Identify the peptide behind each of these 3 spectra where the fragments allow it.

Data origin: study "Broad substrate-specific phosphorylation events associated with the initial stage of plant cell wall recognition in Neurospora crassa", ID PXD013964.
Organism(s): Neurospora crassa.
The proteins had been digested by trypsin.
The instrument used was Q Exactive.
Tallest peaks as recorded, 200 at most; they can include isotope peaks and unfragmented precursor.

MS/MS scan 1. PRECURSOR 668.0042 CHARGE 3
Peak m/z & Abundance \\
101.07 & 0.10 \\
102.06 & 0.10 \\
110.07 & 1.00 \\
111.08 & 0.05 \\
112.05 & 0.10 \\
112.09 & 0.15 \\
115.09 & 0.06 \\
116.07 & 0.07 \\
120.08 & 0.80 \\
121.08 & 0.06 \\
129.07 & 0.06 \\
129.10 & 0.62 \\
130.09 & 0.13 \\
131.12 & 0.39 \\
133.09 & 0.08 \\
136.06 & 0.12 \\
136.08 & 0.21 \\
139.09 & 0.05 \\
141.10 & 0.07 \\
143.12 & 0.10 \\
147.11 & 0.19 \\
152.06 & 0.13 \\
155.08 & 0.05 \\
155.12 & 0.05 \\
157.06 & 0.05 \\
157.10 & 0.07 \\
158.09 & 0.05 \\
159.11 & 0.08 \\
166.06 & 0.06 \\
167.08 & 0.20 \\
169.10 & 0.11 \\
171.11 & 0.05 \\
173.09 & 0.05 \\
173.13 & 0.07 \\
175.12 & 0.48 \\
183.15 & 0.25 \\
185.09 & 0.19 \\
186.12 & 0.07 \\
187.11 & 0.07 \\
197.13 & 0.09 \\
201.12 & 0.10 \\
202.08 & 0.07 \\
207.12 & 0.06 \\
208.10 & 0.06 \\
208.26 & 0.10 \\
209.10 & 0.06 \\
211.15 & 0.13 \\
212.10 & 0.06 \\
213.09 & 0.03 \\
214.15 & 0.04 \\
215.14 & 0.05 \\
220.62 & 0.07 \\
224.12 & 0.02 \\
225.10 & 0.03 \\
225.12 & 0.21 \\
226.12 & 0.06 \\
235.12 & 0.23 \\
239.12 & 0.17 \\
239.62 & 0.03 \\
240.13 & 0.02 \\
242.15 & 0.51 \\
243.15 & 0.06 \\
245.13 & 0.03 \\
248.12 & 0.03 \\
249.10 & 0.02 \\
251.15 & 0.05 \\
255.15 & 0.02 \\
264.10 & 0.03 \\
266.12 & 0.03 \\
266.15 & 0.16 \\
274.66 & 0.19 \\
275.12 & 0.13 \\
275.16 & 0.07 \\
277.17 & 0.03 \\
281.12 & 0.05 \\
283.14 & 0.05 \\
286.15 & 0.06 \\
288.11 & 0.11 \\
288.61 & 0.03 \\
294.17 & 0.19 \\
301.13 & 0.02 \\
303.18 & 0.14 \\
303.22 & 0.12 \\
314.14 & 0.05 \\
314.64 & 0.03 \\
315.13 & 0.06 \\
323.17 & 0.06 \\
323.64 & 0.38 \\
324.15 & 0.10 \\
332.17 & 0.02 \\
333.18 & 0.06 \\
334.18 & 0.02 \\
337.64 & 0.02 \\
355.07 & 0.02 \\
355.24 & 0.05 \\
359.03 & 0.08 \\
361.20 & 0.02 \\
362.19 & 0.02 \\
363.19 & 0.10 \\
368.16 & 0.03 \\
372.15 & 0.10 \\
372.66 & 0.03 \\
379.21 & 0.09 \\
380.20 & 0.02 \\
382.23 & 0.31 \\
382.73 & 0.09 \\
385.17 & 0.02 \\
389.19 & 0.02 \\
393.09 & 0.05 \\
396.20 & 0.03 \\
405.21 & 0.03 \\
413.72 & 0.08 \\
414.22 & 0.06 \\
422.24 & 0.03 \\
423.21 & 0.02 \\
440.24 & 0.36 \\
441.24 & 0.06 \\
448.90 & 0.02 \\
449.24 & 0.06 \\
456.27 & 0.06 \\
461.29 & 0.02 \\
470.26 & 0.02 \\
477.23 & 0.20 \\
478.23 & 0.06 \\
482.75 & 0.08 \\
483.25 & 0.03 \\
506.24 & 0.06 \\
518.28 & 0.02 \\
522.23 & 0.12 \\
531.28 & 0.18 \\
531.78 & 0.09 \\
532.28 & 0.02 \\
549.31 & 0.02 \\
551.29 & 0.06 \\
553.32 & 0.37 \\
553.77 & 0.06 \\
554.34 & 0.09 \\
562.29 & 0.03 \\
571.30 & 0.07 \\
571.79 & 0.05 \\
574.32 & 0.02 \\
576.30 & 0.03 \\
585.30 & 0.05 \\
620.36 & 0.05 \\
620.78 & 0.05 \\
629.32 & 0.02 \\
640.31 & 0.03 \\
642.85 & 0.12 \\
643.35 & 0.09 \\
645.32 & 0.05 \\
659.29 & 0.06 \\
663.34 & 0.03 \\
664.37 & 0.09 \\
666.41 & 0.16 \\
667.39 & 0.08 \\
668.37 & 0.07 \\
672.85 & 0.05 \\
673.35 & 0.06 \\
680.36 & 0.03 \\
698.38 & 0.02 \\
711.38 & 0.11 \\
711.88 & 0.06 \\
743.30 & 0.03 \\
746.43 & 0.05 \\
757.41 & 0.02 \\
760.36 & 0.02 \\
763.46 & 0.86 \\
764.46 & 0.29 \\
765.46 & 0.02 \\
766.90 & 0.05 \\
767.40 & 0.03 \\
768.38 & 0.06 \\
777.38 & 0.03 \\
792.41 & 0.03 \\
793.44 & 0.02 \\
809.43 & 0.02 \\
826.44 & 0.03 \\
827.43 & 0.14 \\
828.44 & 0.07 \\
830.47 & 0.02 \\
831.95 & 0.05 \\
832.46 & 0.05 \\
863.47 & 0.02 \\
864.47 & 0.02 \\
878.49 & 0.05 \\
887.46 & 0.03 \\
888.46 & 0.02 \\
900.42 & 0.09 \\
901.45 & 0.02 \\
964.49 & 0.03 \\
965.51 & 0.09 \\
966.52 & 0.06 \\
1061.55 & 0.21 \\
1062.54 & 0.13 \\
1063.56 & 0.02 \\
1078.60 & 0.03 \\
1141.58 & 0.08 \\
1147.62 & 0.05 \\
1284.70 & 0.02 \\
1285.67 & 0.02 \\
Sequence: LQLQHHS(ph)LSDPLLHQR
Reliability: probable
Share of listed intensity explained: 36%
Fragment annotation: y1 +R (175.12); y2 +Q (303.18); y3 +H (440.24); y3^2 (220.62); y4 +L (553.32); y4^2 (277.17); y6 +PL (763.46); y6^2 (382.23); y7 +D (878.49); y8 +S (965.51); y9 +L (1078.60); y12^2 +HHS(ph) (760.36); b2 +LQ (242.15); b3 +L (355.24); b5 +QH (620.36); b6 +H (757.41); b6^2 (379.21); y1-17 (158.09); y2-17 (286.15); y3-17 (423.21); y6-17 (746.43); y10-98 (1147.62); y10-98^2 (574.32); y11-98 (1284.70); y11-98^2 (642.85); y12-98^2 (711.38); y14-98^2 (831.95); b2-17 (225.12); b7-98 (826.44); b7-98^2 (413.72); b8-98^2 (470.26); b10-98 (1141.58); b10-98^2 (571.30); a2 (214.15); int. PLLH (461.29); Imm-Q (101.07); Imm-H (110.07); Imm-R-17 (112.09); Imm-H M+1 (111.08); b2 M+1 (243.15); y6^2 M+1 (382.73); b7-98^2 M+1 (414.22); y3 M+1 (441.24); b10-98^2 M+1 (571.79); y11-98^2 M+1 (643.35); y12-98^2 M+1 (711.88); y6 M+1 (764.46); y6 M+2 (765.46); y8 M+1 (966.52)

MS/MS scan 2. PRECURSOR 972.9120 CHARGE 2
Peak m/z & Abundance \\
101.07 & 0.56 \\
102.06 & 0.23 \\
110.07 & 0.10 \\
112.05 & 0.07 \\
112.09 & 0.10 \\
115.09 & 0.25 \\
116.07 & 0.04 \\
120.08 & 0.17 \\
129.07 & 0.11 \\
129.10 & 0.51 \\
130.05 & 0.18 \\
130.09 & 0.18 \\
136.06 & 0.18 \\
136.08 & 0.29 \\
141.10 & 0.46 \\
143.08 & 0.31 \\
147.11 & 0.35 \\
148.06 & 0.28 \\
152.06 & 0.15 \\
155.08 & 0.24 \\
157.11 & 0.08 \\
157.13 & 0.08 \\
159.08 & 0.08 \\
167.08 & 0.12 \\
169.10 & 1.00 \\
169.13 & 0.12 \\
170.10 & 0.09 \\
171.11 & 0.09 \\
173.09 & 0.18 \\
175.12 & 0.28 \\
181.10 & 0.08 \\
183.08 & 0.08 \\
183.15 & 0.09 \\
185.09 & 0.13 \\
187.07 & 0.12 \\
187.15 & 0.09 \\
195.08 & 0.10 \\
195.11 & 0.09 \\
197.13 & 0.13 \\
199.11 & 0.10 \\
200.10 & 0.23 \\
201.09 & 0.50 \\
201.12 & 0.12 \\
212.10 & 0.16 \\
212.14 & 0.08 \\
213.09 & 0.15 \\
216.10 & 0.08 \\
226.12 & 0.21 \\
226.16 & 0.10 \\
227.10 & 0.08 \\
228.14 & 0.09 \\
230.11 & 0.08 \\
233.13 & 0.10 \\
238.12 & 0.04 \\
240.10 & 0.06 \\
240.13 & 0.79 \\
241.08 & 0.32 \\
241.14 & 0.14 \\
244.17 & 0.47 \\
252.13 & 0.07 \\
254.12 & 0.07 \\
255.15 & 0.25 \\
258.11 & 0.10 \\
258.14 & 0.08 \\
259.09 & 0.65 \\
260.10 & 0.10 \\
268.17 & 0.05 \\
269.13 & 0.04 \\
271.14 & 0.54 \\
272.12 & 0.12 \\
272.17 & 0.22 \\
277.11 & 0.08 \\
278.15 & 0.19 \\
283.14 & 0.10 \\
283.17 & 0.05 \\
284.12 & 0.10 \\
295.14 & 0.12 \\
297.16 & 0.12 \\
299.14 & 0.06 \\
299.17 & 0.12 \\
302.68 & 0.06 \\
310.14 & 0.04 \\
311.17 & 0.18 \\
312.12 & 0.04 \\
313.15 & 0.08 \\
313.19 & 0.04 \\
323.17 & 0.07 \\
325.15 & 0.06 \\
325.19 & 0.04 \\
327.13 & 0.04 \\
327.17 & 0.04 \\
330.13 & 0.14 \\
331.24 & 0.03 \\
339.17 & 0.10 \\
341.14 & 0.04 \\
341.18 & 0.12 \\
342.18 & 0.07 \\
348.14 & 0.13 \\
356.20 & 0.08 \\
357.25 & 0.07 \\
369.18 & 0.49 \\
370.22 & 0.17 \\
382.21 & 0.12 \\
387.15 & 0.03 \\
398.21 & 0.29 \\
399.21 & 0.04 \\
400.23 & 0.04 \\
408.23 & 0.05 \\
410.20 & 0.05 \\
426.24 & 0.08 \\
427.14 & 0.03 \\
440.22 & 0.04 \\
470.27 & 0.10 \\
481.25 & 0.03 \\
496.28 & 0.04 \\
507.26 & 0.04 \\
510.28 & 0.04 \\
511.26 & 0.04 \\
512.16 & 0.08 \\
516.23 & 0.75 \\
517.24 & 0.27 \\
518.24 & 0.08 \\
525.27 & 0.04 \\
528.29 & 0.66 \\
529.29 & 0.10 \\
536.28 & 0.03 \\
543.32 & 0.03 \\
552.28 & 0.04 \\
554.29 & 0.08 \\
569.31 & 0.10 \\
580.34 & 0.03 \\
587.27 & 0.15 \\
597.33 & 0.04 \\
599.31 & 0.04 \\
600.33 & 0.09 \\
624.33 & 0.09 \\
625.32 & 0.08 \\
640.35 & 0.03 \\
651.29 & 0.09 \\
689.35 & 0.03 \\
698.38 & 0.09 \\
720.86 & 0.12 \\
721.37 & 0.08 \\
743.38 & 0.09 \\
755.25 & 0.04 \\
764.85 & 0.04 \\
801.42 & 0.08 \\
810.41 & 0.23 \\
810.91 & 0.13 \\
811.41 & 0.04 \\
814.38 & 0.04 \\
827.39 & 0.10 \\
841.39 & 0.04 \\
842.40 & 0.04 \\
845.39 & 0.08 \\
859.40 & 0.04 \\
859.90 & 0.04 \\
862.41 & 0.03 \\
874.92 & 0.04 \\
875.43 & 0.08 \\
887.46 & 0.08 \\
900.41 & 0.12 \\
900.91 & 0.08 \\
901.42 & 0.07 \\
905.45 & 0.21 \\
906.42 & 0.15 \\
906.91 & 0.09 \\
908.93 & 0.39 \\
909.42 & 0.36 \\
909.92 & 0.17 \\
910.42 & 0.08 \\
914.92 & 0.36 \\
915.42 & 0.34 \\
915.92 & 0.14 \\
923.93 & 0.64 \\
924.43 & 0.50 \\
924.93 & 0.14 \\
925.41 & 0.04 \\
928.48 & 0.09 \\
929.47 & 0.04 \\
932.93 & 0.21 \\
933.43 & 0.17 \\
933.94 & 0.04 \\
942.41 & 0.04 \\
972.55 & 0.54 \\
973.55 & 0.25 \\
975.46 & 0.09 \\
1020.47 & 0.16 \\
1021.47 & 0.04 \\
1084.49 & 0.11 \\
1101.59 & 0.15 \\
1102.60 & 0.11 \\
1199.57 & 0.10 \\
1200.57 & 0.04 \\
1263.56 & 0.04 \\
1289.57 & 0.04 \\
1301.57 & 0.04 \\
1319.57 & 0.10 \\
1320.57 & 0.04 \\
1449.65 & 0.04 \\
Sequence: RAST(ph)WQDDVYDQQPR
Reliability: possible
Lower-ranked matches: RAS(ph)TWQDDVYDQQPR [unlikely]
Positional isomers that this scan does not fully resolve.
Fragment annotation for the leading candidate: y1 +R (175.12); y2 +P (272.17); y3 +Q (400.23); y4 +Q (528.29); y7 +VYD (905.45); y8 +D (1020.47); y10 +QD (1263.56); y11 +W (1449.65); y1-18 (157.11); y2-17 (255.15); y4-18 (510.28); y4-17 (511.26); b4-98 (398.21); b8-98 (942.41); b11-98 (1319.57); prec-98^2 (923.93); Imm-Q (101.07); Imm-R-17 (112.09); Imm-Y (136.08); y4 M+1 (529.29); prec-98^2 M+1 (924.43); prec-98^2 M+2 (924.93); y8 M+1 (1021.47); b11-98 M+1 (1320.57)

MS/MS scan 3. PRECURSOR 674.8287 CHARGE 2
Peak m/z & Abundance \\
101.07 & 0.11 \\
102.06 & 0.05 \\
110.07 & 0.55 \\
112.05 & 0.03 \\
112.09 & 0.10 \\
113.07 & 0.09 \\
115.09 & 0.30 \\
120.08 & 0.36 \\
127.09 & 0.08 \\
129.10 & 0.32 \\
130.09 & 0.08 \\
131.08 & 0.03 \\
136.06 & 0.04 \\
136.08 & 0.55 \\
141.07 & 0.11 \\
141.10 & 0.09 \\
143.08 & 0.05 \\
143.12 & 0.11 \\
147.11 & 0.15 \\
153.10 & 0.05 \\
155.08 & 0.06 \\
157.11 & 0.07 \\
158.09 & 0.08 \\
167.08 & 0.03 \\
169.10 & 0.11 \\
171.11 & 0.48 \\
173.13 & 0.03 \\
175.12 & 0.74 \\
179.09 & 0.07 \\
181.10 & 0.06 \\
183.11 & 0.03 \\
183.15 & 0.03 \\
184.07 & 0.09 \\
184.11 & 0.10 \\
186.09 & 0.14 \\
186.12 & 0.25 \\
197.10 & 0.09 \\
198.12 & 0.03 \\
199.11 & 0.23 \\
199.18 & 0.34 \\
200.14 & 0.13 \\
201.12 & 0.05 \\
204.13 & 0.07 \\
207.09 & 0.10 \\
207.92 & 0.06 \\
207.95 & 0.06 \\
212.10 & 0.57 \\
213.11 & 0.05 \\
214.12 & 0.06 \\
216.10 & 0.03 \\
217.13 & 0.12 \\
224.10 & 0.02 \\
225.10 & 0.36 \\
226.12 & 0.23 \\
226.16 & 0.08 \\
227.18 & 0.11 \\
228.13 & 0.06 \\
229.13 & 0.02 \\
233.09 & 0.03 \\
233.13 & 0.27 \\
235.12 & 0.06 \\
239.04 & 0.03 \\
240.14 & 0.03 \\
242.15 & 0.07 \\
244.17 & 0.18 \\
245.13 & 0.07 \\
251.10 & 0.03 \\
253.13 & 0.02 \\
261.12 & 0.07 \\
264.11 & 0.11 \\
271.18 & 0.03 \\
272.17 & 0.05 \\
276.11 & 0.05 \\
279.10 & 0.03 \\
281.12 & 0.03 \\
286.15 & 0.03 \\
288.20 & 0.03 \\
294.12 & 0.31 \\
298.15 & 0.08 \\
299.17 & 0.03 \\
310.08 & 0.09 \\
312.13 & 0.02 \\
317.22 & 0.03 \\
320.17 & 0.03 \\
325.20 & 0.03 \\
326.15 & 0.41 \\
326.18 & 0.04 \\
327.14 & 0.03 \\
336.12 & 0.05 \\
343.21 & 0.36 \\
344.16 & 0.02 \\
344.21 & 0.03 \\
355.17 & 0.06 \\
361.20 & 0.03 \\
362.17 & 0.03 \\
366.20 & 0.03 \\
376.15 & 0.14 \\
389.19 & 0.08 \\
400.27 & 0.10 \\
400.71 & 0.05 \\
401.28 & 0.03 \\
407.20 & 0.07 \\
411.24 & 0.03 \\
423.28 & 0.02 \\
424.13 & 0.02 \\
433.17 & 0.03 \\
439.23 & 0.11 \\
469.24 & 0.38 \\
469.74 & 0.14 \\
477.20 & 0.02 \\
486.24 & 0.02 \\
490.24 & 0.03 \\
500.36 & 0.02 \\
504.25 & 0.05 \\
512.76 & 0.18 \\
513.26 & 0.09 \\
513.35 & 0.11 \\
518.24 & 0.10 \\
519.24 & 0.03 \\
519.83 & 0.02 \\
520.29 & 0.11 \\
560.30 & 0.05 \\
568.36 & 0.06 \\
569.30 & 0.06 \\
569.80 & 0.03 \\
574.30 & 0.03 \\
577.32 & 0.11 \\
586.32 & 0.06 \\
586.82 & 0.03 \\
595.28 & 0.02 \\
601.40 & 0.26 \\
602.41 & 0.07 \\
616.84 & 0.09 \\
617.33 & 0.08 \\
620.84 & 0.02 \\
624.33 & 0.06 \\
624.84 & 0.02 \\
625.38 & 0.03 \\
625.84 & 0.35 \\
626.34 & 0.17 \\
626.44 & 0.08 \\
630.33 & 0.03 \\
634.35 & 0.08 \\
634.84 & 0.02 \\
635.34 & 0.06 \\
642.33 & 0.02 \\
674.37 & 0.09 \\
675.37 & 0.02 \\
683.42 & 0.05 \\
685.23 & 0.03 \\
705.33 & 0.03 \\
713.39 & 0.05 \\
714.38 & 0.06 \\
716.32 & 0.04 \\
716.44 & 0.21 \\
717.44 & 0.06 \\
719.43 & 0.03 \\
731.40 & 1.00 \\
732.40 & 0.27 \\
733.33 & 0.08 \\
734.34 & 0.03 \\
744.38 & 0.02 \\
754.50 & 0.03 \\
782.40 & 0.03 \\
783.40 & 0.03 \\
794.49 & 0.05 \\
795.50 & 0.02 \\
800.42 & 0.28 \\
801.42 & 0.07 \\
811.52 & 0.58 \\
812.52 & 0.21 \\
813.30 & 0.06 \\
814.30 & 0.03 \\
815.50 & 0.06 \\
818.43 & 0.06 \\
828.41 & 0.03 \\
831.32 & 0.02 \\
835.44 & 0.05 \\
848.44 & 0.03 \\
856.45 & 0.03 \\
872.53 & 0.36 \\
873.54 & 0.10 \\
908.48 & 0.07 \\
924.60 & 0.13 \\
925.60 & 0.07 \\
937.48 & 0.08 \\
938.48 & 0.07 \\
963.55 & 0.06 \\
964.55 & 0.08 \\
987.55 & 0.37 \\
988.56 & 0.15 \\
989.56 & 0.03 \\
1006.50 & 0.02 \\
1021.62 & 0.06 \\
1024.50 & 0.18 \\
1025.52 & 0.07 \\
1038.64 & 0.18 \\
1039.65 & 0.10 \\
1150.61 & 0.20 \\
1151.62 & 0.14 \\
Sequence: LISHS(ph)PGPHPAR
Reliability: confident
Share of listed intensity explained: 31%
Fragment annotation: y1 +R (175.12); y3 +PA (343.21); y5 +PH (577.32); y6 +G (634.35); y7 +P (731.40); y7^2 (366.20); y9^2 +HS(ph) (518.24); b2 +LI (227.18); y1-18 (157.11); y1-17 (158.09); y2-17 (229.13); y3-18 (325.20); y3-17 (326.18); y5-17 (560.30); y7-17 (714.38); y8-98 (800.42); y8-98^2 (400.71); y9-98 (937.48); y9-98^2 (469.24); y10-98 (1024.50); y10-98^2 (512.76); y11-98^2 (569.30); b5-98 (520.29); b6-98 (617.33); b9-98 (908.48); a2 (199.18); prec-98^2 (625.84); int. PGPH (389.19); Imm-H (110.07); Imm-R-17 (112.09); y3 M+1 (344.21); y9-98^2 M+1 (469.74); y10-98^2 M+1 (513.26); y11-98^2 M+1 (569.80); prec-98^2 M+1 (626.34); y7 M+1 (732.40); y8-98 M+1 (801.42); y9-98 M+1 (938.48); y10-98 M+1 (1025.52)